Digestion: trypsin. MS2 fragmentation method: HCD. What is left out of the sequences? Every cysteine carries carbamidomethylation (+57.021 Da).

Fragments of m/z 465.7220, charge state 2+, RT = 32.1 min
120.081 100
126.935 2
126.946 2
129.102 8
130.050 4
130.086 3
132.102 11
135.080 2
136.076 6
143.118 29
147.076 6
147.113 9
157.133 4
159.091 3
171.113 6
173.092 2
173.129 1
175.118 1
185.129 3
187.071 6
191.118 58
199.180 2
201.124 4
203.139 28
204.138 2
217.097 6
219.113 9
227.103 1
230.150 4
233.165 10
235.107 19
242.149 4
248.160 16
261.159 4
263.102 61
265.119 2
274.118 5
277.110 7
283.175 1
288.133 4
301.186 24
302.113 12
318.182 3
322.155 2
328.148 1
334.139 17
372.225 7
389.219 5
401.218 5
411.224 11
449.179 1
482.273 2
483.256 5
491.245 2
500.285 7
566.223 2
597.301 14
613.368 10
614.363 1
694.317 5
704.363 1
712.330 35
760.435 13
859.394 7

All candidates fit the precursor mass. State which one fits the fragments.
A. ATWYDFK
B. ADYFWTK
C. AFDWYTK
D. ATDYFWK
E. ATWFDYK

C = AFDWYTK. b and y ions matched in the spectrum: 3 for A, 4 for B, 8 for C, 3 for D and 3 for E.

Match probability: 0.99
Peak identities:
ion	m/z
imm F	120.081
internal FD	263.102
a(2)+	191.118
y(5)+	712.330
internal FD-CO	235.107
b(3)+	334.139
y(2)+	248.160
y(4)+	597.301
internal DW	302.113
y(3)+	411.224
y(1)+	147.113
b(2)+	219.113
y(1)-H2O+	129.102
y(6)+	859.394
imm Y	136.076
internal DW-CO	274.118
y(5)-H2O+	694.317
y(2)-H2O+	230.150
y(1)-NH3+	130.086
imm W	159.091
internal YT	265.119
internal DWYT	566.223
internal FDW	449.179